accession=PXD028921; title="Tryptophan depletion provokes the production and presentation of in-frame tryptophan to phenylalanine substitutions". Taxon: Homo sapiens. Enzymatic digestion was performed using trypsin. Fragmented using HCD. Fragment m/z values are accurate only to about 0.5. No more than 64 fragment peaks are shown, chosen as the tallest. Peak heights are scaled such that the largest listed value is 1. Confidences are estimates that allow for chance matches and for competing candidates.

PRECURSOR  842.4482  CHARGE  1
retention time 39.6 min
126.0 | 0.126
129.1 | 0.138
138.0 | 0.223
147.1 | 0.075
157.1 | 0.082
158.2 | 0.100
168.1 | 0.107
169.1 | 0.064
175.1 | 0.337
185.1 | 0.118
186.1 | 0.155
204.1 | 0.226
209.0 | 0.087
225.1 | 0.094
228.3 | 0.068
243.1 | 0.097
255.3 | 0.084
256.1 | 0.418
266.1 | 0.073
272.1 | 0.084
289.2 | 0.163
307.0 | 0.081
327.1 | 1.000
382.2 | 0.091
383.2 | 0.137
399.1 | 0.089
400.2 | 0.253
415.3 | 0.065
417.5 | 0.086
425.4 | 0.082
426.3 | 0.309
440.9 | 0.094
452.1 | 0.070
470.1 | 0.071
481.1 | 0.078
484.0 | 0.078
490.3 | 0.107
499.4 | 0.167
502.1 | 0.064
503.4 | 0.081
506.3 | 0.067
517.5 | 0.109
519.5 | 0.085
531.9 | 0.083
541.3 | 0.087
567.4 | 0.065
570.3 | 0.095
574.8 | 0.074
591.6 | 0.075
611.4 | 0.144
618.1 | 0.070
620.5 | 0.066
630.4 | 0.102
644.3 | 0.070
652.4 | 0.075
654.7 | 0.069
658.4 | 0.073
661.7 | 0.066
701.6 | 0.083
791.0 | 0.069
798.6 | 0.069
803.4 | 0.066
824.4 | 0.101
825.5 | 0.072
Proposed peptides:
1. (+42.01)-AAAAVQGGR (prob. 99%)
Mods: acetylation on the N-terminus | Calculated mass: 841.4406 Da | Mass error: +0.4 ppm | Matched intensity: 40% | Organism: Homo sapiens
Fragment matches:
b4 327.1
b3 256.1
y1 175.1
b5 426.3
y4-NH3 400.2
y3 289.2
b7 611.4
b2 185.1
p-H2O 824.4
y6-NH3 570.3
y3-NH3 272.1
y1-H2O or a2 157.1
y7 658.4